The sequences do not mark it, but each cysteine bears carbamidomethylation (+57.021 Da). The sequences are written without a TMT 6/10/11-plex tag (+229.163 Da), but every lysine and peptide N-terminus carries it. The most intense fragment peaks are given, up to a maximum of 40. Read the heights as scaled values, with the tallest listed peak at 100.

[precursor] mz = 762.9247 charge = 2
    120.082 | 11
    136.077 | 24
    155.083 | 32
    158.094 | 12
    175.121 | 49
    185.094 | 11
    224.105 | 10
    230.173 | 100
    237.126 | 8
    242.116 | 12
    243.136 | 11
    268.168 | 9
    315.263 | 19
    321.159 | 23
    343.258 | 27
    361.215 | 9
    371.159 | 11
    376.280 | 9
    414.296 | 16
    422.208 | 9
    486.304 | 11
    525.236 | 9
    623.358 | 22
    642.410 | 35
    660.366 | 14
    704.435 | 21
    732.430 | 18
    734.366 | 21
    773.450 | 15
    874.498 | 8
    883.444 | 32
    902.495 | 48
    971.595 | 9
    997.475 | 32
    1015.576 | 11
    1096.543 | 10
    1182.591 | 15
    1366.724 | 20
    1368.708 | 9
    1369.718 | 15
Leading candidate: LALDMEIATYR 99%
Elemental formula: C65[13C]4H114N15[15N]O20S; Monoisotopic mass: 1523.8221 Da; Mass error: +8.4 ppm; Share of listed intensity explained: 61%; Bonds covered: 7 of 10; Observed mass: 1523.835 Da
Fragment annotation:
immonium Y	136.077
y1-NH3+	158.094
y1+	175.121
cleaved tag	230.173
int. EI	243.136
a1+	315.263
y2-NH3+	321.159
b1+	343.258
b2+	414.296
y3-NH3+	422.208
y5+	623.358
b4+	642.410
b5+	773.450
a6+	874.498
y7+	883.444
b6+	902.495
b7+	1015.576
y10+	1182.591

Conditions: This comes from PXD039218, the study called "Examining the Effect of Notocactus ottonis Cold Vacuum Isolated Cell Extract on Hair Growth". Recorded for this sample: organism: Mus musculus; material: skin; treatment: vehicle (propylene glycol, ethanol, water); time: 1 week; fraction: 4. Enzymatic digestion was performed using trypsin. The spectra come from Q Exactive, and fragmentation was by HCD.